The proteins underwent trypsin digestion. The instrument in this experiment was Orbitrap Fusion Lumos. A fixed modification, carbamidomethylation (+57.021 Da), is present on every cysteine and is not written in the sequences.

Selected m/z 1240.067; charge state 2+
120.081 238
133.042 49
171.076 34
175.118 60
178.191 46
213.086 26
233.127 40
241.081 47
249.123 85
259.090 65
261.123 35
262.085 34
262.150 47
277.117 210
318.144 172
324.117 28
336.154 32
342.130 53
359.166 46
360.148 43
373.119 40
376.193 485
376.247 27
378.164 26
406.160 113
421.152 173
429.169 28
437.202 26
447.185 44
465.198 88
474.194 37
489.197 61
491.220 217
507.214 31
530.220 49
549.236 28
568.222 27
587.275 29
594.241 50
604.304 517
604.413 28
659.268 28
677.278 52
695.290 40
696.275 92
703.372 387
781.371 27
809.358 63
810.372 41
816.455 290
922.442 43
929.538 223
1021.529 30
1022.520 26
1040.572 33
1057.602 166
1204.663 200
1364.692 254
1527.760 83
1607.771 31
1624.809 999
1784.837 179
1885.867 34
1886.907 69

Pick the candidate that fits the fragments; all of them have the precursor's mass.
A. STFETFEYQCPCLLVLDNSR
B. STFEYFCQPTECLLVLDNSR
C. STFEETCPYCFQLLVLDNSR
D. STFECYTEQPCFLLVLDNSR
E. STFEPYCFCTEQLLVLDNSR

The answer is STFEETCPYCFQLLVLDNSR, option C. b and y ions with a match: 10 for A, 10 for B, 18 for C, 10 for D and 11 for E.

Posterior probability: 99%
Annotation:
y1: 175.12
y2: 262.15
y3: 376.19
y4: 491.22
y5: 604.30
y6: 703.37
y7: 816.46
y8: 929.54
y9: 1057.60
y10: 1204.66
y11: 1364.69
y12: 1527.76
y13: 1624.81
y14: 1784.84
b3: 336.15
b4: 465.20
b5: 594.24
b6: 695.29
y3-NH3: 359.17
y4-NH3: 474.19
y5-NH3: 587.28
y9-NH3: 1040.57
y13-NH3: 1607.77
b2-H2O: 171.08
b3-H2O: 318.14
b4-H2O: 447.19
b6-H2O: 677.28
a4: 437.20
int PY-CO: 233.13
int EE-H2O: 241.08
int TF: 249.12
int EE: 259.09
int PY: 261.12
int TC: 262.09
int FE: 277.12
int TFE: 378.16
int FEE: 406.16
int CPY: 421.15
int PYCF: 568.22
int PYCFQ: 696.28
int PYCFQL: 809.36
immonium F: 120.08
immonium C(cam): 133.04